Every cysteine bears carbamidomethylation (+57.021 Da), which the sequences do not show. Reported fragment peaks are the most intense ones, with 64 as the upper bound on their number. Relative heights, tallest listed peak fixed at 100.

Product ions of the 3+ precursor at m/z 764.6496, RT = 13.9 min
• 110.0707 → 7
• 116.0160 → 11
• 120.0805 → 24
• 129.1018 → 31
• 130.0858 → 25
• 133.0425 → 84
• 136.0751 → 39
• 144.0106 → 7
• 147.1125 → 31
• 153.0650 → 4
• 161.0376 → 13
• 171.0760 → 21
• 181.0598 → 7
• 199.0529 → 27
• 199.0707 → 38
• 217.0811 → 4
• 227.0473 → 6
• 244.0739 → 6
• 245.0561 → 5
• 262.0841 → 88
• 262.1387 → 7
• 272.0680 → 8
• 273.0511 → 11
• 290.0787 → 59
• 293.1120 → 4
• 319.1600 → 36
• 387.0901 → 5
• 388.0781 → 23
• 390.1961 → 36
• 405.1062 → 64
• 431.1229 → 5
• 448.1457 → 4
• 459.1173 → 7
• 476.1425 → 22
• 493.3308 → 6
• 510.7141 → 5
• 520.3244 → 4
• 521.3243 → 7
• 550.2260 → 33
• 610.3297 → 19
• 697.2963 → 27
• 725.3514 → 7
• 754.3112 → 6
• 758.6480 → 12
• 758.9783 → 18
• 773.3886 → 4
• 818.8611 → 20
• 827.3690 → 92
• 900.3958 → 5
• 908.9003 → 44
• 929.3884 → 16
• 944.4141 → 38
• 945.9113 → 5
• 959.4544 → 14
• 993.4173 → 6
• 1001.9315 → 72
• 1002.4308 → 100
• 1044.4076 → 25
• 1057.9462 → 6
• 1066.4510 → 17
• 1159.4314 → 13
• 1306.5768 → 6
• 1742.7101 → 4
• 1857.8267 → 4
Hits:
1. CEDAYPRQIDDTMFCAGDK 99%
PTMs: only the fixed ones
Chemical formula: C94H142N26O35S3
Protein match: Kallikrein-5 (KLK5, Q9Y337)
Protein positions: 217-235
Taxon: Homo sapiens
Measured neutral mass: 2290.927 Da
Residues whose order the peaks leave open: P6-Q8, T12-M13
Peaks accounted for:
120.0805  immonium F
129.1018  y1-H2O
130.0858  y1-NH3
133.0425  a1
136.0751  immonium Y
147.1125  y1
199.0707  DT-H2O internal
217.0811  DT internal
262.0841  a2
262.1387  y2
272.0680  b2-H2O
290.0787  b2
319.1600  y3
390.1961  y4
405.1062  b3
448.1457  a4
476.1425  b4
510.7141  b8++
550.2260  y5
610.3297  PRQID internal
697.2963  y6
725.3514  PRQIDD internal
758.6480  p-H2O+++
758.9783  p-NH3+++
818.8611  y14-NH3++
827.3690  y14++
908.9003  y15++
929.3884  y8
944.4141  y16++
993.4173  y17-NH3++
1001.9315  y17++
1002.4308  y17++ isotope
1044.4076  y9
1057.9462  y18-NH3++
1066.4510  y18++
1159.4314  y10
1742.7101  b14

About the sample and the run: Biological source: Homo sapiens. Digestion was done with trypsin. Acquired with HCD fragmentation.